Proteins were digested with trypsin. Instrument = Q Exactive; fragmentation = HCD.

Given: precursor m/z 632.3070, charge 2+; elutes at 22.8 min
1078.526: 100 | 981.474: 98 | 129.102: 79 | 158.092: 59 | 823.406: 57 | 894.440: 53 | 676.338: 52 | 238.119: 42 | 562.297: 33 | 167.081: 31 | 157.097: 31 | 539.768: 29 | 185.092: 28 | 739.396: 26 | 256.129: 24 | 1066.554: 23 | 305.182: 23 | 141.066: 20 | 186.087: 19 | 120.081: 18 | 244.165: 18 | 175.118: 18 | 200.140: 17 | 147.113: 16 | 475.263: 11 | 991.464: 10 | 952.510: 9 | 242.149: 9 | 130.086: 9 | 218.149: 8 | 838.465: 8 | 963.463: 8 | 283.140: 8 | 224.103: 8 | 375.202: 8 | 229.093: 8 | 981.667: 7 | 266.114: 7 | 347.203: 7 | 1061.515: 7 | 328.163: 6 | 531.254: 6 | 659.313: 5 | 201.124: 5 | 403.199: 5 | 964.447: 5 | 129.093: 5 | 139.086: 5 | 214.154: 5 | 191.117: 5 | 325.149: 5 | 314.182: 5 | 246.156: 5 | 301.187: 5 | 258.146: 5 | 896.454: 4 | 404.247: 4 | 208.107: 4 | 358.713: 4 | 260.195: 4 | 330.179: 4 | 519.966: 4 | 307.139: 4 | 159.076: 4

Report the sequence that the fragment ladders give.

The neutral mass calculated from the precursor m/z 632.3070 and charge 2+ is 1262.599 Da.

y ladder from the C-terminus, baseline water + proton = 19.018:
y1 175.118: +156.100 = R
y2 246.156: +71.038 = A
y3 347.203: +101.047 = T
y4 475.263: +128.060 = Q
y5 562.297: +87.034 = S
y6 676.338: +114.041 = N
y7 823.406: +147.068 = F
y8 894.440: +71.034 = A
y9 981.474: +87.034 = S
y10 1078.526: +97.052 = P
Whole peptide (MH+) minus the last y ion: 185.08 = a gap that could be A + N, or G + Q

Reading the b ions from the N-terminus, with a proton (1.007) as the start:
b2 186.087: +185.080 = a gap that could be A + N, or G + Q
b3 283.140: +97.053 = P

The steps fix {185.080}PSAFNSQTAR, where a mass stands for residues that they leave open.

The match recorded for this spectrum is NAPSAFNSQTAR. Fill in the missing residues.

185.080 Da is NA, whose residues add up to 185.080.
Total: 1262.600 Da calculated, 1262.599 Da from the precursor.

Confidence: 0.99
Annotation:
  120.081 immonium F
  141.066 internal SA-H2O
  157.097 internal PS-CO
  158.092 a_2
  159.076 internal SA
  167.081 internal PS-H2O
  175.118 y_1
  185.092 internal PS
  186.087 b_2
  238.119 internal APS-H2O
  246.156 y_2
  256.129 internal APS
  266.114 b_3-NH3
  283.140 b_3
  330.179 y_3-NH3
  347.203 y_3
  403.199 y_7-H2O 2+
  475.263 y_4
  531.254 y_10-NH3 2+
  539.768 y_10 2+
  562.297 y_5
  659.313 y_6-NH3
  676.338 y_6
  823.406 y_7
  894.440 y_8
  963.463 y_9-H2O
  964.447 y_9-NH3
  981.474 y_9
  1078.526 y_10